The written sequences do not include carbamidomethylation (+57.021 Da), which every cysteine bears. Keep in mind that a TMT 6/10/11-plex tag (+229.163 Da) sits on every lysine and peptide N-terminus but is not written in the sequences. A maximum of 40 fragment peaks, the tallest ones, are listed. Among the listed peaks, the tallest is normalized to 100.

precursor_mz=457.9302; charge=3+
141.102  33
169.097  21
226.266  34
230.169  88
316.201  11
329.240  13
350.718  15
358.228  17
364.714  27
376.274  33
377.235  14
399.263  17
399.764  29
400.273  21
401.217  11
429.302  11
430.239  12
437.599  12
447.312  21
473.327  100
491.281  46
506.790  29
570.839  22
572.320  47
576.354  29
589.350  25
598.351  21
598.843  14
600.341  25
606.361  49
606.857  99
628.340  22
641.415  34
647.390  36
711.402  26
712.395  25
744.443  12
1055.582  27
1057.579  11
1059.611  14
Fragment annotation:
m/z 376.274: y1
m/z 447.312: y2
m/z 576.354: y3
m/z 647.390: y4
m/z 744.443: y5
m/z 377.235: b1
m/z 491.281: b2
m/z 628.340: b3
m/z 429.302: y2-18
m/z 600.341: a3
m/z 230.169: intact tag
Sequence: FNHPAEAK, probability 0.99
Elemental formula: C57[13C]8H100N14[15N]2O16
Calculated mass: 1370.7712 Da
Intensity explained: 29%
Backbone bonds with an ion: 7 of 7
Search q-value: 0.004
Protein: Pleckstrin homology-like domain family B member 1 (PHLDB1, Q86UU1)
Location: 132-139
Organism: Homo sapiens
Neutral mass: 1370.769 Da

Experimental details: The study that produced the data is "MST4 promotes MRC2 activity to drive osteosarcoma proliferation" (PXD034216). Organism(s): Homo sapiens. Sample conditions: strain: SaOS-2; material: osteosarcoma cells; tmt mix: MST4 overexpression and empty vector control, three replicates each. Protease: trypsin. Acquisition details: instrument Orbitrap Fusion, fragmentation HCD.